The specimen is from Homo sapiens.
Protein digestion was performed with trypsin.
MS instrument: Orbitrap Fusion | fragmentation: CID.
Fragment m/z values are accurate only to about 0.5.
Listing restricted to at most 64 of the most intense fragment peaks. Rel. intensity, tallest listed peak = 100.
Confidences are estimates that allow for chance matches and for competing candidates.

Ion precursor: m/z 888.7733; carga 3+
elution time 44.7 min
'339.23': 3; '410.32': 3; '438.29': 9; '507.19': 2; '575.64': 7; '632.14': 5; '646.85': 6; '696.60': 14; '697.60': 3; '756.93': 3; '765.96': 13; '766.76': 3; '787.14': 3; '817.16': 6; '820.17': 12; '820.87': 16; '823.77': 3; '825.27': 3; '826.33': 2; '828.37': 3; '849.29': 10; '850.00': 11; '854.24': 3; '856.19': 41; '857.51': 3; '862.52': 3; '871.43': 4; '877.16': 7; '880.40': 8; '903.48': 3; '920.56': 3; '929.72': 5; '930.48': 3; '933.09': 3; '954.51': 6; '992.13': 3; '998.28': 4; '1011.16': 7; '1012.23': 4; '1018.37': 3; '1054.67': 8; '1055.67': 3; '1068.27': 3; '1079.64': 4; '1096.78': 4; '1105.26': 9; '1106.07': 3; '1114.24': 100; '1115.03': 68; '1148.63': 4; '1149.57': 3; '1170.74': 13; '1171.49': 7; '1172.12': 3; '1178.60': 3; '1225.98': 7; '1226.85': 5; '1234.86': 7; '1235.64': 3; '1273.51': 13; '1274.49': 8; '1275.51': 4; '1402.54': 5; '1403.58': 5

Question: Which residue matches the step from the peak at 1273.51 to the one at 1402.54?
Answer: A gap of 129.03 fits glutamate (E), residue mass 129.04.

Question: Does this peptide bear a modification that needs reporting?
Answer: No.

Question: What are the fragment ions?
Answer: b4 438.29, b13^2 696.60, b20^3 765.96, b21^3 820.17, b22^3 849.29, y22-18^3 850.00, y22^3 856.19, y17^2 992.13, b19^2 1079.64, y19-18^2 1105.26, y19^2 1114.24, y20^2 1170.74, y10 1273.51, y10 M+1 1274.49, y11 1402.54, y11 M+1 1403.58

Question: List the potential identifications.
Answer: VPQIPFGSSVHIEPYTELYHYST (99%)

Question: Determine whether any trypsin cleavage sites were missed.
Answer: No site was missed.

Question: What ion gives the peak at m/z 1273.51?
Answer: At m/z 1273.51 the ion is y10, which denotes the last 10 residues (PYTELYHYST), charge 1+.

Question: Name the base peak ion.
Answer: At m/z 1114.24: y19^2, corresponding to the last 19 residues (PFGSSVHIEPYTELYHYST), charge 2+.